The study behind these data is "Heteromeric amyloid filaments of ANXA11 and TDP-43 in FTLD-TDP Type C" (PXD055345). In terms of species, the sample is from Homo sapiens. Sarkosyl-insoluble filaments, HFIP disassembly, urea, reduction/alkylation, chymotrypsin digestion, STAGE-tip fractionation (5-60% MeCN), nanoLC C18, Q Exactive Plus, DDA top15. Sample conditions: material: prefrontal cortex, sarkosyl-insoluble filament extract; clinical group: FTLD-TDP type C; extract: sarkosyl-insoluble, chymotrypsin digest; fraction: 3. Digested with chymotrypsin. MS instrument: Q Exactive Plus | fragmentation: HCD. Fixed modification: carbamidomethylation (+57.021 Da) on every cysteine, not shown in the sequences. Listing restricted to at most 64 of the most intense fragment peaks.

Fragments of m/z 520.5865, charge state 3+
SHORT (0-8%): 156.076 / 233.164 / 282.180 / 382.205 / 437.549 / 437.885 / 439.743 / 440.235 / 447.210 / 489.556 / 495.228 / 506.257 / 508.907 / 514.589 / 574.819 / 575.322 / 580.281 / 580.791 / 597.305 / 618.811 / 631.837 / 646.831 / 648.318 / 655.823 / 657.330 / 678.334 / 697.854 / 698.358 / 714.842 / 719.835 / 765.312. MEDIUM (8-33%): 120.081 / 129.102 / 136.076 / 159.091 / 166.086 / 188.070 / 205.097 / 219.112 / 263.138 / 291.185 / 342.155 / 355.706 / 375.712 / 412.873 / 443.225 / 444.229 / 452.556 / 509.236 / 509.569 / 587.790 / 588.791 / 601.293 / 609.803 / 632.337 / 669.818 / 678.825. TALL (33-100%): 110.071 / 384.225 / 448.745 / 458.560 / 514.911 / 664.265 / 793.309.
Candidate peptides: {"NDRYDEIRRHW": "secure, 99%"}
Modified residues: none
Molecular formula: C67H98N24O20
Precursor mass error: -0.8 ppm
Intensity explained: 51%
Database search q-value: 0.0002
Organism: Homo sapiens
Measured neutral mass: 1558.738 Da
Order not fixed by the main ion series: N1-D2, I7-R9
Matched peaks: 110.071: H immonium; 136.076: Y immonium; 159.091: W immonium; 205.097: y1+; 342.155: y2+; 375.712: y5-NH3++; 384.225: y5++; 439.743: y6-H2O++; 440.235: y6-NH3++; 444.229: y9+++; 448.745: y6++; 506.257: y7++; 514.589: prec-H2O+++; 514.911: prec-NH3+++; 587.790: y8++; 601.293: b9-NH3++; 609.803: b9++; 657.330: y9-NH3++; 664.265: b5+; 669.818: b10-NH3++; 678.334: b10++; 714.842: y10-NH3++; 765.312: a6+; 793.309: b6+